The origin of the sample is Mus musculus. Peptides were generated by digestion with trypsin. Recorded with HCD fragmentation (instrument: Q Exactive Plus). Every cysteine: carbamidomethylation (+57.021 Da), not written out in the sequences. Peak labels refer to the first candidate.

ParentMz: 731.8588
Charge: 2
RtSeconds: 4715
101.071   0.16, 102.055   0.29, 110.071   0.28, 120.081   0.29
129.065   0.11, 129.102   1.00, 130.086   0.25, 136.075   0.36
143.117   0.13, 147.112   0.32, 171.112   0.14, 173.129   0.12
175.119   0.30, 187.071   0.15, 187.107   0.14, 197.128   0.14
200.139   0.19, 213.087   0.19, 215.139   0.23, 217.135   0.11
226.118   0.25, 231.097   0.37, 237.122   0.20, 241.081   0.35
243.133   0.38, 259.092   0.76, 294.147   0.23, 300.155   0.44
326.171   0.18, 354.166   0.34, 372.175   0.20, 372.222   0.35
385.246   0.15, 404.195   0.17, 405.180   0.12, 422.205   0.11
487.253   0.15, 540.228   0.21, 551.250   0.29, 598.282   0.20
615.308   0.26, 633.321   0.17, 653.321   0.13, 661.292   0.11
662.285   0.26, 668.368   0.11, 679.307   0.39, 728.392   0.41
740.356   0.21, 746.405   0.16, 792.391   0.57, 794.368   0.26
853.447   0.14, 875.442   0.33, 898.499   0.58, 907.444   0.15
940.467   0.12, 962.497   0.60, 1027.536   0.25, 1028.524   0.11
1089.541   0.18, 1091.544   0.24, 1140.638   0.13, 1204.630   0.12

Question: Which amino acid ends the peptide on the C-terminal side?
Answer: That is lysine (K).

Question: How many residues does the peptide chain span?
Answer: Length: 12 residues.

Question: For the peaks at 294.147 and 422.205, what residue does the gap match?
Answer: The step is 128.058; glutamine (Q) has residue mass 128.059 and matches it.

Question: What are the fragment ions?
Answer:
147.112: y1
294.147: y2
422.205: y3
551.250: y4
679.307: y5
792.391: y6
962.497: y8
1091.544: y9
1204.630: y10
259.092: b2
372.175: b3
129.102: y1-H2O
130.086: y1-NH3
404.195: y3-H2O
405.180: y3-NH3
487.253: y4-CH4SO
615.308: y5-CH4SO
661.292: y5-H2O
662.285: y5-NH3
728.392: y6-CH4SO
898.499: y8-CH4SO
1027.536: y9-CH4SO
241.081: b2-H2O
354.166: b3-H2O
540.228: b5-H2O
653.321: b6-H2O
102.055: a1
231.097: a2
300.155: internal LEG
101.071: imm. Q

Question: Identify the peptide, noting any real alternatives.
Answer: EELEGLIQEQM[+15.9949]K, probability 99%

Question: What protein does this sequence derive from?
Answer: Beta-adducin (Add2, Q9QYB8), residues 65 to 76.

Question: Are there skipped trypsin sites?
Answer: None present.

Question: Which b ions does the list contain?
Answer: b2 and b3.